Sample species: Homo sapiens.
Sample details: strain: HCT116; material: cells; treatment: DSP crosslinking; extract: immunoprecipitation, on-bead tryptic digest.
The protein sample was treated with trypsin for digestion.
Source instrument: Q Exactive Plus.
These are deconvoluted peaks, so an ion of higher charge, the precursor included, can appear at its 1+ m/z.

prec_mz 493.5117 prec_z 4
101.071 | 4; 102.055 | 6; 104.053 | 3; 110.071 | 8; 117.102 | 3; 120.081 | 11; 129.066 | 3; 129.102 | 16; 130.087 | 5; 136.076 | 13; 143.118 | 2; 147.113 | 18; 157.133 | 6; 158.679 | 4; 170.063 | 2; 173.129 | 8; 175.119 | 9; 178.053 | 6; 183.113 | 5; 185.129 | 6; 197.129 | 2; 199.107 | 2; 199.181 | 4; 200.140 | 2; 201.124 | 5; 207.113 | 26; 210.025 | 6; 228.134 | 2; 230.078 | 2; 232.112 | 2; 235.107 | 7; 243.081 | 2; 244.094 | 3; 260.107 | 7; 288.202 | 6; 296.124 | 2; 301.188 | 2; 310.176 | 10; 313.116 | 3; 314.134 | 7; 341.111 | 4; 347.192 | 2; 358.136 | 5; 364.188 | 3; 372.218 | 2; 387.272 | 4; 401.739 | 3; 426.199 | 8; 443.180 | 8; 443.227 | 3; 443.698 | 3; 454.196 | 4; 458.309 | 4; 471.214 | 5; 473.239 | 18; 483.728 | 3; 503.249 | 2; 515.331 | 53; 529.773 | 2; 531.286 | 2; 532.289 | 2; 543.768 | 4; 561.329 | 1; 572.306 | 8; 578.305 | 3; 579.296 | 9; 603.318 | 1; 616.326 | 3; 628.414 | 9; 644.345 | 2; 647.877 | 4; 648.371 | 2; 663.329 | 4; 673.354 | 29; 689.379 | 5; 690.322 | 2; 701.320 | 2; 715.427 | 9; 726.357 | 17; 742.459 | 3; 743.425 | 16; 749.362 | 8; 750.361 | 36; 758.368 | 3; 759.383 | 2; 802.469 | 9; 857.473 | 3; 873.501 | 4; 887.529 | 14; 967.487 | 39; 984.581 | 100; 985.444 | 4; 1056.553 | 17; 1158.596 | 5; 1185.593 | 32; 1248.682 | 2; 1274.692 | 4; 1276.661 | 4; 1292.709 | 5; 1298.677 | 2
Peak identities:
Imm-E 102.06
b2++ 129.10
y1-NH3 130.09
Imm-Y 136.08
y1 147.11
int(PTD-H2O) 296.12
y2 310.18
int(PTD) 314.13
int(TVY) 364.19
b6++ 372.22
int(VYY) 426.20
int(PTDE) 443.18
y3 473.24
y4 572.31
y5 673.35
a6 715.43
b6 743.43
b9 1056.55
b10 1185.59
b11 1298.68
ID: KKC[Carbamidomethyl]NLVPTDEITVYYK, probability 0.99
Explained intensity: 28% | Backbone bonds with an ion: 9 of 15 | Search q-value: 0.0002 | Species: Homo sapiens | Observed mass: 1970.018 Da | Residues whose order the peaks leave open: C3-V6, P7-D9